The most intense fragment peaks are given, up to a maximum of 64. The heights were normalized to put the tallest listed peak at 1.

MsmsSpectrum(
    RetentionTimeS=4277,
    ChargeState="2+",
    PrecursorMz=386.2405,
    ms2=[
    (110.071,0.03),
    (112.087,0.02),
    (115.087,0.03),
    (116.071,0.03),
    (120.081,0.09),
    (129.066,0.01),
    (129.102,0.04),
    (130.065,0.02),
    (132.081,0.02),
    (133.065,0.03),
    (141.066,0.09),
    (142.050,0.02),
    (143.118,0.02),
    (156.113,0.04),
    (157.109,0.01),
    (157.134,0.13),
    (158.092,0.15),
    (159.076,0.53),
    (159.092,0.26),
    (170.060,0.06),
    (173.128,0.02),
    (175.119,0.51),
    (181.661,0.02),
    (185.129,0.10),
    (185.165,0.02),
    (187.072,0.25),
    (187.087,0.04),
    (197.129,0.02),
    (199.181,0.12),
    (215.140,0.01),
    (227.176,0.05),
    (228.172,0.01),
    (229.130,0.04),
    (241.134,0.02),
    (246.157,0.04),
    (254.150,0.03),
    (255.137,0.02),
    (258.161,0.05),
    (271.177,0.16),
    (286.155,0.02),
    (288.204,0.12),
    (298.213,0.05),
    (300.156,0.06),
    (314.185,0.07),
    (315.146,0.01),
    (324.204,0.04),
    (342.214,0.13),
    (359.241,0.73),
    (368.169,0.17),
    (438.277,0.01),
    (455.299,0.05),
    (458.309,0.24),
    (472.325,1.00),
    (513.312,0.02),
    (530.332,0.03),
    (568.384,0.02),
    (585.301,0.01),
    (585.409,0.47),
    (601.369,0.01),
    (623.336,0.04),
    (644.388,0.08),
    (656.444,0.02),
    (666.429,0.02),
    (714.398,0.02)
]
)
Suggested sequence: DALLALR
Match confidence: leaning
Other possibilities: DALIALR - doubtful
I/L variants: identical fragment masses.
Peak assignments (top candidate): y(1) (175.119); y(2) (288.204); y(3) (359.241); y(4) (472.325); y(5) (585.409); y(6) (656.444); b(2) (187.072); b(3) (300.156); y(1)-H2O (157.109); y(1)-NH3 (158.092); y(2)-NH3 (271.177); y(3)-NH3 (342.214); y(4)-NH3 (455.299); y(5)-NH3 (568.384); a(2) (159.076); internal AL-CO (157.134); internal AL (185.129); internal LL-CO (199.181); internal LL (227.176); internal ALL (298.213); immonium R-NH3 (112.087)

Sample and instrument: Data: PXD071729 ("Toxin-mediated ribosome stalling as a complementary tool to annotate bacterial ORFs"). Organism(s): Mycobacterium tuberculosis H37Rv. Enzymatic digestion was performed using trypsin. Note that the instrument was Orbitrap Eclipse.